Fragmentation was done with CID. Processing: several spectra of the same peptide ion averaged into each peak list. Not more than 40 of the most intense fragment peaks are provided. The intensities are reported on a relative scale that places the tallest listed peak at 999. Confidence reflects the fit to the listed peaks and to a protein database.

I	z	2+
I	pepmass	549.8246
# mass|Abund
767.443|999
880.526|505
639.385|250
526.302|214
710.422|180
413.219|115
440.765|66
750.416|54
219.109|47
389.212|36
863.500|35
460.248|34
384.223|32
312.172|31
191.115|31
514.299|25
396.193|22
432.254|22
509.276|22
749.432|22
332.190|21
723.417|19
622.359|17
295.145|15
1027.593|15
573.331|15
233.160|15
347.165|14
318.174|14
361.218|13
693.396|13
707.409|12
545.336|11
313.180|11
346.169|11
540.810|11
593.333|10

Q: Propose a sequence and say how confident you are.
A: AFLGALLTHR, probability 99%

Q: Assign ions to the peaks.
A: 767.44 is y7; 880.53 is y8; 639.39 is y5; 526.30 is y4; 710.42 is y6; 413.22 is y3; 440.77 is y8²⁺; 750.42 is y7-NH3; 219.11 is b2; 389.21 is b4; 863.50 is y8-NH3; 460.25 is b5; 384.22 is y7²⁺; 312.17 is y2; 191.12 is a2; 514.30 is y9²⁺; 396.19 is y3-NH3; 432.25 is y8-NH3²⁺; 509.28 is y4-NH3; 749.43 is y7-H2O; 332.19 is b3; 622.36 is y5-NH3; 295.15 is y2-NH3; 1027.59 is y9; 573.33 is b6; 318.17 is internal-FLG; 361.22 is a4; 693.40 is y6-NH3; 545.34 is a6; 313.18 is y2+i; 540.81 is parent-H2O²⁺